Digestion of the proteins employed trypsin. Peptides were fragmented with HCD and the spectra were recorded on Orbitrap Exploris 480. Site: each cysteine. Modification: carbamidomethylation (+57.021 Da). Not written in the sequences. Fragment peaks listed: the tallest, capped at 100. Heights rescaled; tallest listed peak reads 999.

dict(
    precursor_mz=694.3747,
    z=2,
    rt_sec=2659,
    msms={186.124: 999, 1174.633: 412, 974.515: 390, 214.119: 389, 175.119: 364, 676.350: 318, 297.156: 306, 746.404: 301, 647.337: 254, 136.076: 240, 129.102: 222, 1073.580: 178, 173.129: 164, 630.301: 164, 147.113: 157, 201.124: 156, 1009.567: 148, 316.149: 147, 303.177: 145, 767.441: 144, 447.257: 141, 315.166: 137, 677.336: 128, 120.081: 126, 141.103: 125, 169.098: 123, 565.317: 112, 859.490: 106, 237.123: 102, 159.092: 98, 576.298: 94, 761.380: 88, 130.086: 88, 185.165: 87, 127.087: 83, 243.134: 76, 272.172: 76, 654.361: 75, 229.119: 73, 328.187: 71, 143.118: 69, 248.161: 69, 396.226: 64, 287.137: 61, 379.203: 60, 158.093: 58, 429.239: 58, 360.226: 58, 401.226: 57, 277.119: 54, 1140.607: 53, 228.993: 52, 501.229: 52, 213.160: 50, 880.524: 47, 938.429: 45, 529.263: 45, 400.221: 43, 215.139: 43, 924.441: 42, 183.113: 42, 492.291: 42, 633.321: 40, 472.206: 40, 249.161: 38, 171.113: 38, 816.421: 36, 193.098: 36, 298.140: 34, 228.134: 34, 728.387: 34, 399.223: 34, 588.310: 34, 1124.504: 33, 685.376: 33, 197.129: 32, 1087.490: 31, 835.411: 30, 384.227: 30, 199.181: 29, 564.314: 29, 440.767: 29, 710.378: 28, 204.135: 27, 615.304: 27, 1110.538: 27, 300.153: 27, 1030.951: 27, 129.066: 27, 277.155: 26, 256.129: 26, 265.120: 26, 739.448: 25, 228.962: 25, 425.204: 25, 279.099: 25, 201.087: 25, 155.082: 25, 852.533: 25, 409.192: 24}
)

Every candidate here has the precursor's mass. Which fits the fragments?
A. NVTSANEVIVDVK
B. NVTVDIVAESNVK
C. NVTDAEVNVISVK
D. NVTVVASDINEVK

Candidate B.

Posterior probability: 99%
Fragment assignments: 129.102: y1-H2O, 130.086: y1-NH3, 143.118: internal VA-CO, 147.113: y1, 171.113: internal VA, 173.129: internal VT-CO, 183.113: internal VT-H2O, 185.165: internal IV-CO, 186.124: a2, 201.087: internal AE, 201.124: internal VT, 213.160: internal IV, 214.119: b2, 229.119: internal DI, 297.156: b3-H2O, 298.140: b3-NH3, 300.153: internal VAE, 315.166: b3, 316.149: internal TVD, 328.187: internal VDI, 360.226: y3, 396.226: b4-H2O, 399.223: internal DIVA, 447.257: y4, 529.263: b5, 576.298: y5, 647.337: y6, 685.376: prec-H2O²⁺, 728.387: y7-H2O, 746.404: y7, 859.490: y8, 974.515: y9, 1073.580: y10, 1174.633: y11